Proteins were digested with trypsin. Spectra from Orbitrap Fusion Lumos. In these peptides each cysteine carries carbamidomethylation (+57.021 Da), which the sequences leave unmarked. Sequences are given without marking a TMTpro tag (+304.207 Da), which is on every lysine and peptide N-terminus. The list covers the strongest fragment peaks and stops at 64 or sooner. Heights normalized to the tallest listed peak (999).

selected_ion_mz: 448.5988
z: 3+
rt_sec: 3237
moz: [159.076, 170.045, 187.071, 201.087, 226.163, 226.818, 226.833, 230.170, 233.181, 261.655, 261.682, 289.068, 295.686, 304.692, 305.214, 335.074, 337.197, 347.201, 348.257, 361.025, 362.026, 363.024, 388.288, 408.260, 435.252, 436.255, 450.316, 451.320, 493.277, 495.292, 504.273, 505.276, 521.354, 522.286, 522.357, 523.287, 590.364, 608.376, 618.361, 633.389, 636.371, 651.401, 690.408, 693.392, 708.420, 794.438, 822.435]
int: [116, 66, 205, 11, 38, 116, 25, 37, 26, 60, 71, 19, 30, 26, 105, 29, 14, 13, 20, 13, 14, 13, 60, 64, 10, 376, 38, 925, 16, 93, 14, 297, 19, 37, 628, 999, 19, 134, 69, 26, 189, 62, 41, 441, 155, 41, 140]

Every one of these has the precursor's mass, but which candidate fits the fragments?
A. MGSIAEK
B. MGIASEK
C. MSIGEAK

MSIGEAK, listed as C. How many b and y ions match? 6 for A, 4 for B and 11 for C.

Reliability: 99%
What each peak is:
- 523.287: b2
- 451.320: y1
- 522.357: y2
- 693.392: b4
- 436.255: b1
- 505.276: b2-H2O
- 187.071: int. GE
- 636.371: b3
- 708.420: y4
- 822.435: b5
- 608.376: a3
- 159.076: int. GE-CO
- 305.214: tag ion
- 495.292: a2
- 261.682: y2^2
- 618.361: b3-H2O
- 408.260: a1
- 651.401: y3
- 794.438: a5
- 690.408: y4-H2O
- 226.163: y1^2
- 633.389: y3-H2O
- 201.087: int. EA